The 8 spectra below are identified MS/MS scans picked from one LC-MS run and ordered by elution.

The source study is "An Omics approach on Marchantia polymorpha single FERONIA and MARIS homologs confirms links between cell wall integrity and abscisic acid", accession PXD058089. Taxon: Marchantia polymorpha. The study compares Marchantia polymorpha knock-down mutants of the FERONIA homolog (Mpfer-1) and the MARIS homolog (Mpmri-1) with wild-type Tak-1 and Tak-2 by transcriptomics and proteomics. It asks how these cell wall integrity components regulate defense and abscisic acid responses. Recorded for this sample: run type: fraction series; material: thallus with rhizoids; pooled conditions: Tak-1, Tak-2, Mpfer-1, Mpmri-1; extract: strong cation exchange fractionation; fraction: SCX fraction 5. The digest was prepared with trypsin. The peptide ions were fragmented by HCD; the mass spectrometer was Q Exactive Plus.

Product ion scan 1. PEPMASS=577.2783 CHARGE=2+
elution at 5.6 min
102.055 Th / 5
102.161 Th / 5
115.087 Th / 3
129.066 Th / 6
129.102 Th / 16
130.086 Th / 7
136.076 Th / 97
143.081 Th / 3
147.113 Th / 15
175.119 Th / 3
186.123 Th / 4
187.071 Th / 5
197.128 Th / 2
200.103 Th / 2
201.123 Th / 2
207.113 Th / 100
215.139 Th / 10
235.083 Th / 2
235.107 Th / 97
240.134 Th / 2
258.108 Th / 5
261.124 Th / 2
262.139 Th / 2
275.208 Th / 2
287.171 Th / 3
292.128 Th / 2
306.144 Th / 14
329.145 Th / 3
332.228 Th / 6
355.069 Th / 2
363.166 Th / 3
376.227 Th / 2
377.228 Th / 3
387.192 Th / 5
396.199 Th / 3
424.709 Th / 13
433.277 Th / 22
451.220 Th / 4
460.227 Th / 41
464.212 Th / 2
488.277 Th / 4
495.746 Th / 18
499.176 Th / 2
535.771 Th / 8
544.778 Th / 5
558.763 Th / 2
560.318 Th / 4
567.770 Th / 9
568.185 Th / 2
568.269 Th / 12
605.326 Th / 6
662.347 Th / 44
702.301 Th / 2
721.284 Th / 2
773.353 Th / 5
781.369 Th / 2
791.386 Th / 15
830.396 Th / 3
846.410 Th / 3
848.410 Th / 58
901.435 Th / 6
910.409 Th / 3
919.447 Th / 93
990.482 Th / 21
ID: YAAGEGGDTGKK (0.99)
PTMs: none
Formula: C48H76N14O19
Error: +0.8 ppm
Backbone bonds with an ion: 10 of 11
Ion assignments: 102.055 = imm. E; 115.087 = AA-CO internal; 129.066 = AG internal; 129.102 = y1-H2O; 130.086 = y1-NH3; 136.076 = imm. Y; 143.081 = AA internal; 147.113 = y1; 186.123 = GK internal; 187.071 = GE internal; 200.103 = AAG internal; 207.113 = a2; 235.107 = b2; 258.108 = AGE internal; 275.208 = y2; 287.171 = TGK internal; 306.144 = b3; 329.145 = AAGE internal; 332.228 = y3; 363.166 = b4; 387.192 = y8-H2O²⁺; 396.199 = y8²⁺; 424.709 = y9²⁺; 433.277 = y4; 451.220 = y10-H2O²⁺; 460.227 = y10²⁺; 495.746 = y11²⁺; 568.269 = precursor-H2O²⁺; 605.326 = y6; 662.347 = y7; 721.284 = b8; 791.386 = y8; 830.396 = y9-H2O; 848.410 = y9; 901.435 = y10-H2O; 919.447 = y10; 990.482 = y11

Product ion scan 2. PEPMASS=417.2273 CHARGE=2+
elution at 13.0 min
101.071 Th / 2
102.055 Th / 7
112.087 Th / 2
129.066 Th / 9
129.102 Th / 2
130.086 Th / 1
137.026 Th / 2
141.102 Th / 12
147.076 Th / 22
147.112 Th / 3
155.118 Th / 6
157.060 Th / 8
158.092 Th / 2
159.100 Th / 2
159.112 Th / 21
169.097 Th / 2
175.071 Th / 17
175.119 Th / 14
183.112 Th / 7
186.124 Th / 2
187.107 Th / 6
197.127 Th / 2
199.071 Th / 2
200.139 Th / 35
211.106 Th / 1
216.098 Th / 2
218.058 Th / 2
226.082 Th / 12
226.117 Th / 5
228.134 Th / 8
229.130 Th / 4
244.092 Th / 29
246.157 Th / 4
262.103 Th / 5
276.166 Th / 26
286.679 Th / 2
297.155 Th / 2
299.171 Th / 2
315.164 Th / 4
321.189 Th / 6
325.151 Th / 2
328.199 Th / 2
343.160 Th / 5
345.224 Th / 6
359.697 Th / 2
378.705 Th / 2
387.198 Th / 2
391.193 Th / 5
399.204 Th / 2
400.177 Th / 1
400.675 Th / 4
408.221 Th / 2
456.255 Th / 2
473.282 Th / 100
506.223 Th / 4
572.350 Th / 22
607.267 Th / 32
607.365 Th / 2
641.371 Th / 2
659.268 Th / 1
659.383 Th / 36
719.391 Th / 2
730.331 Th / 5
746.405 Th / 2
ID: SSSVGAVAR (0.99)
PTMs: none
Formula: C33H60N12O13
Error: -0.3 ppm
Backbone bonds with an ion: 6 of 8
Ion assignments: 101.071 = GA-CO internal; 112.087 = imm. R-NH3; 129.066 = GA internal; 147.076 = a2; 157.060 = b2-H2O; 158.092 = y1-NH3; 159.112 = SV-CO internal; 169.097 = SV-H2O internal; 175.071 = b2; 175.119 = y1; 187.107 = SV internal; 228.134 = VGA internal; 229.130 = y2-NH3; 244.092 = b3-H2O; 246.157 = y2; 262.103 = b3; 286.679 = y6²⁺; 299.171 = GAVA internal; 315.164 = SVGA internal; 321.189 = y7-H2O²⁺; 328.199 = y3-NH3; 343.160 = b4-H2O; 345.224 = y3; 400.177 = b5-H2O; 408.221 = precursor-H2O²⁺; 456.255 = y5-NH3; 473.282 = y5; 572.350 = y6; 641.371 = y7-H2O; 659.383 = y7

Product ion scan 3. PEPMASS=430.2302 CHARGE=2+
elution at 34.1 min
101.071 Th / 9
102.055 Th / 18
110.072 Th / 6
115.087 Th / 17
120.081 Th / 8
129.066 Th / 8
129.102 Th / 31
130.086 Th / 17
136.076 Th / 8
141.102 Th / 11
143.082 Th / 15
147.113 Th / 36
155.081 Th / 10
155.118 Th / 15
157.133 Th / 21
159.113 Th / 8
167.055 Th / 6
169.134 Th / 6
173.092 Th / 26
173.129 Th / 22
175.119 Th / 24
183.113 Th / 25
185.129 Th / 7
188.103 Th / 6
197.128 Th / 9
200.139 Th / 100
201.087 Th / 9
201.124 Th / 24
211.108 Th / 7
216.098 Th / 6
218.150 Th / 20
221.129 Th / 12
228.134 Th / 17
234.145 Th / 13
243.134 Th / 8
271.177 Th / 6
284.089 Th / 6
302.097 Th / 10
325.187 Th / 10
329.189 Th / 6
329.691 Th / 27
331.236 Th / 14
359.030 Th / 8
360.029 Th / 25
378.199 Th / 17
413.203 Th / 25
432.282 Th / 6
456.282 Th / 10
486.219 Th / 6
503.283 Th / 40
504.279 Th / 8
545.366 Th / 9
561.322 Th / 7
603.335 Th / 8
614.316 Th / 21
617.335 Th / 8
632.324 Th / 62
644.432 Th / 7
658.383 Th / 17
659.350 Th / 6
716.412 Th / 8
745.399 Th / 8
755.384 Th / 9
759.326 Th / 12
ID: NLEGDLAK (0.99)
PTMs: none
Formula: C36H62N10O14
Error: +1.3 ppm
Backbone bonds with an ion: 5 of 7
Ion assignments: 102.055 = imm. E; 129.102 = y1-H2O; 130.086 = y1-NH3; 147.113 = y1; 200.139 = a2; 201.124 = y2-NH3; 211.108 = b2-NH3; 218.150 = y2; 228.134 = b2; 284.089 = EGD-H2O internal; 302.097 = EGD internal; 331.236 = y3; 503.283 = y5; 614.316 = y6-H2O; 632.324 = y6

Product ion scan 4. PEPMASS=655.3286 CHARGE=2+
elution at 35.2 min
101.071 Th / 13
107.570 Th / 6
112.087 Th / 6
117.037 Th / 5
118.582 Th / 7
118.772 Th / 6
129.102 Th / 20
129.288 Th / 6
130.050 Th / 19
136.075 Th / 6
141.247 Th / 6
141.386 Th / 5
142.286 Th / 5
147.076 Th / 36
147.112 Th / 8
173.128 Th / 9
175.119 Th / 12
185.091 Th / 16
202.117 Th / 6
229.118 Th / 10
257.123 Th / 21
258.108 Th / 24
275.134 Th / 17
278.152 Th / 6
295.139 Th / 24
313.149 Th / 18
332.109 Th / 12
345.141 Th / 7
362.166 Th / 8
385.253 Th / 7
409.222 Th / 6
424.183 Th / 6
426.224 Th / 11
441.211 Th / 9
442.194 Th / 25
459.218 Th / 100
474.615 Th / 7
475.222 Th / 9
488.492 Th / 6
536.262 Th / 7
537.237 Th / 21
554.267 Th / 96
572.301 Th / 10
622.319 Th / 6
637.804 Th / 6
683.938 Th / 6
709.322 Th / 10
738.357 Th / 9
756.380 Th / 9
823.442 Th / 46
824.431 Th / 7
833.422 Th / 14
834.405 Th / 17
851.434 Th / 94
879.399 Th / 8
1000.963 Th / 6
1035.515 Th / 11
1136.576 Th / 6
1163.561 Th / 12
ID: QRGPDPSLPSQQ (0.99)
PTMs: none
Formula: C54H88N18O20
Error: +0.3 ppm
Backbone bonds with an ion: 6 of 11
Ion assignments: 101.071 = a1; 112.087 = imm. R-NH3; 130.050 = y1-NH3; 147.076 = y1; 185.091 = PS internal; 257.123 = y2-H2O; 258.108 = y2-NH3; 275.134 = y2; 295.139 = PSQ-H2O internal; 313.149 = PSQ internal; 345.141 = y3-NH3; 362.166 = y3; 426.224 = b8²⁺; 441.211 = y4-H2O; 442.194 = y4-NH3; 459.218 = y4; 536.262 = b5-H2O; 537.237 = b5-NH3; 554.267 = b5; 572.301 = y5; 738.357 = b7; 756.380 = y7; 823.442 = a8; 833.422 = b8-H2O; 834.405 = b8-NH3; 851.434 = b8; 1035.515 = b10

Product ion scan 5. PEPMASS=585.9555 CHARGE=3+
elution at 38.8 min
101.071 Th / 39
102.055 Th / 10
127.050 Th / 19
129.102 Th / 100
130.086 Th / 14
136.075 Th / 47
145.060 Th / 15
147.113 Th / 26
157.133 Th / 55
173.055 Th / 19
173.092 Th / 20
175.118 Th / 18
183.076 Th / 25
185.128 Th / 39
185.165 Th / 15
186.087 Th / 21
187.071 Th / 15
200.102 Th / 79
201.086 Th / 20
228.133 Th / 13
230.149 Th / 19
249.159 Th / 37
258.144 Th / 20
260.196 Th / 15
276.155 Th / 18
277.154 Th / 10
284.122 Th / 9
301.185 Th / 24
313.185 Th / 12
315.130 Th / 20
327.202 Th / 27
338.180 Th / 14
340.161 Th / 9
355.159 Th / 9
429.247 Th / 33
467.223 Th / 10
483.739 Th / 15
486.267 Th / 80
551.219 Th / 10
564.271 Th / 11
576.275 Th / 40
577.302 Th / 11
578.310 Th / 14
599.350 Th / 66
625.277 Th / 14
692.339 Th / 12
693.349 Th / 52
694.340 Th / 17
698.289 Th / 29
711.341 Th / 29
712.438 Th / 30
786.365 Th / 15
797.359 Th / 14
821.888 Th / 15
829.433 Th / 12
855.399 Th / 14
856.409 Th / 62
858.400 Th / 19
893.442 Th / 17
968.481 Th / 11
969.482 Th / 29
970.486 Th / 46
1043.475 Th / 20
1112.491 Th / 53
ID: LAETTKPATSMYADEK (0.90)
PTMs: none
Formula: C75H122N18O28S
Error: +2.8 ppm
Backbone bonds with an ion: 6 of 15
Ion assignments: 102.055 = imm. E; 129.102 = y1-H2O; 130.086 = y1-NH3; 136.075 = imm. Y; 147.113 = y1; 157.133 = a2; 185.128 = b2; 258.144 = y2-H2O; 276.155 = y2; 625.277 = y5; 786.365 = y14²⁺; 821.888 = y15²⁺; 1112.491 = y10
Likely interfering peptide: GDSGLKDGQGQIIGPGQK, charge 3, m/z 585.64; its peaks: 173.055 = b2; 429.247 = y4; 486.267 = y5; 599.350 = y6; 712.438 = y7; 1043.475 = b11

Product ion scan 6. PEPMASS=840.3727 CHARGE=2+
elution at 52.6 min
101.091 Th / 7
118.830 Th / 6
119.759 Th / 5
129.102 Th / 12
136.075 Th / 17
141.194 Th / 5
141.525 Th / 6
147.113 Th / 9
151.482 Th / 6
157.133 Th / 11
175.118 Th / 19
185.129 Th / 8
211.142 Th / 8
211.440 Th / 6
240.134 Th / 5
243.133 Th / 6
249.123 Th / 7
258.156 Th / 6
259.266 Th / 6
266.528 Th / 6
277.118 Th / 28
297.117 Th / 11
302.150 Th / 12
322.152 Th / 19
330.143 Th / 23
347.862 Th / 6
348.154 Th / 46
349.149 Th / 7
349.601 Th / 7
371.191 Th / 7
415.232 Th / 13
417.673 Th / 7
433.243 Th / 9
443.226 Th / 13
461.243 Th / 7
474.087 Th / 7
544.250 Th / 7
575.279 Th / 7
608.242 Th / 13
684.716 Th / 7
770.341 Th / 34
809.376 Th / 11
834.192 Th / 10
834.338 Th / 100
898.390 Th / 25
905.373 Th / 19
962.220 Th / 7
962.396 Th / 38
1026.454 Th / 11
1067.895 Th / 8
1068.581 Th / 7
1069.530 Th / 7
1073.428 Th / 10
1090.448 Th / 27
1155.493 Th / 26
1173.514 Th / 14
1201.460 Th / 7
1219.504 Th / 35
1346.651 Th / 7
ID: EFAIEQGAPEGNDM[Oxidation]R (0.99)
PTMs: oxidation on M14
Formula: C69H106N20O27S
Error: +3.1 ppm
Backbone bonds with an ion: 10 of 14
Ion assignments: 157.133 = AI-CO internal; 175.118 = y1; 185.129 = AI internal; 243.133 = IE internal; 249.123 = a2; 258.156 = y2-CH4SO; 277.118 = b2; 322.152 = y2; 330.143 = b3-H2O; 348.154 = b3; 371.191 = IEQ internal; 417.673 = y7²⁺; 433.243 = a4; 443.226 = b4-H2O; 461.243 = b4; 608.242 = y5; 770.341 = y7-CH4SO; 834.338 = y7; 905.373 = y8; 962.396 = y9; 1026.454 = y10-CH4SO; 1073.428 = y10-NH3; 1090.448 = y10; 1155.493 = y11-CH4SO; 1219.504 = y11

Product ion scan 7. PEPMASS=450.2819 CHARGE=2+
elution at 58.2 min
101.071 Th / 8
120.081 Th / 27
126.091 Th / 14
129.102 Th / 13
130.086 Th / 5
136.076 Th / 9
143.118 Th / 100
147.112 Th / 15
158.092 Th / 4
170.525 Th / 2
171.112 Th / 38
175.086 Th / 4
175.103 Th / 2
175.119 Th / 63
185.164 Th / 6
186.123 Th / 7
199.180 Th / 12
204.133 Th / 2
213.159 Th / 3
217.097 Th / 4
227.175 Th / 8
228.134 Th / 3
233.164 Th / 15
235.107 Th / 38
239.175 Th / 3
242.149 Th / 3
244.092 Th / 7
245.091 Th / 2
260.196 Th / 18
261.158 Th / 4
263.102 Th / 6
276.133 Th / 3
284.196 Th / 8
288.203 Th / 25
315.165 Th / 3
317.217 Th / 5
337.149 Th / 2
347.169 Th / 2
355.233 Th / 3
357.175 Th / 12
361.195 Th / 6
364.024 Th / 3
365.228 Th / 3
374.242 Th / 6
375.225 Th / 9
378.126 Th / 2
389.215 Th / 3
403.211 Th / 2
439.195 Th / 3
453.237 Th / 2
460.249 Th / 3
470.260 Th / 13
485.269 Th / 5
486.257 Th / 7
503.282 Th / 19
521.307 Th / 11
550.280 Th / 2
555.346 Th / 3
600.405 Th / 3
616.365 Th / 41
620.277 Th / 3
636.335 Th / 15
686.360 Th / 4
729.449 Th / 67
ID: AVILQDLK (0.99)
PTMs: none
Formula: C41H74N10O12
Error: +0.5 ppm
Backbone bonds with an ion: 6 of 7
Ion assignments: 101.071 = imm. Q; 129.102 = y1-H2O; 130.086 = y1-NH3; 143.118 = a2; 147.112 = y1; 171.112 = b2; 185.164 = VI-CO internal; 199.180 = IL-CO internal; 213.159 = VI internal; 227.175 = IL internal; 242.149 = LQ internal; 244.092 = QD internal; 260.196 = y2; 284.196 = b3; 355.233 = ILQ internal; 357.175 = LQD internal; 365.228 = y6²⁺; 375.225 = y3; 470.260 = ILQD internal; 485.269 = y4-H2O; 486.257 = y4-NH3; 503.282 = y4; 616.365 = y5; 729.449 = y6

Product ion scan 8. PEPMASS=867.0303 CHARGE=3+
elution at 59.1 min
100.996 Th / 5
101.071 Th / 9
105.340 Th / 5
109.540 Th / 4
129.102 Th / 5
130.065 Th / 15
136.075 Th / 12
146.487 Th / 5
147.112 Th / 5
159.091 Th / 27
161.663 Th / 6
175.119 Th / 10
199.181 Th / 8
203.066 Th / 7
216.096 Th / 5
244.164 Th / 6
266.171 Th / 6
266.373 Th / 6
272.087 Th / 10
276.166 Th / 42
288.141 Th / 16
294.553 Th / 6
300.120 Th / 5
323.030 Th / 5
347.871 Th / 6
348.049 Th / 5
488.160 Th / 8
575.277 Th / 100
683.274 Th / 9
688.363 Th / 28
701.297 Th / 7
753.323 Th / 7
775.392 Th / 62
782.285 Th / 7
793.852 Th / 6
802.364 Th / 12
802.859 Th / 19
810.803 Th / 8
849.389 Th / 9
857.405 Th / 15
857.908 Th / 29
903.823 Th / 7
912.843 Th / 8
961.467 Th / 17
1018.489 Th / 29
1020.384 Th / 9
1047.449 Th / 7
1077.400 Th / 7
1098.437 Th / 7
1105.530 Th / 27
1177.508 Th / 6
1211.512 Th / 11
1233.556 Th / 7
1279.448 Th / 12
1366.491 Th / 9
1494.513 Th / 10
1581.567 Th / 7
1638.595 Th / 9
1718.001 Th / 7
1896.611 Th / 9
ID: DSSSEDGRDAGSDSQSGWSLPSDTR (0.99)
PTMs: none
Formula: C101H155N33O48
Error: -0.4 ppm
Backbone bonds with an ion: 14 of 24
Ion assignments: 101.071 = imm. Q; 159.091 = imm. W; 175.119 = y1; 203.066 = b2; 216.096 = SQ internal; 272.087 = b3-H2O; 276.166 = y2; 288.141 = y5²⁺; 300.120 = PSD internal; 488.160 = b5-H2O; 575.277 = y5; 688.363 = y6; 753.323 = y14-NH3²⁺; 775.392 = y7; 782.285 = b16-H2O²⁺; 810.803 = b17-H2O²⁺; 903.823 = b18-H2O²⁺; 912.843 = b18²⁺; 961.467 = y8; 1018.489 = y9; 1020.384 = b10; 1047.449 = y20²⁺; 1077.400 = b11; 1105.530 = y10; 1279.448 = b13; 1366.491 = b14; 1581.567 = b16; 1638.595 = b17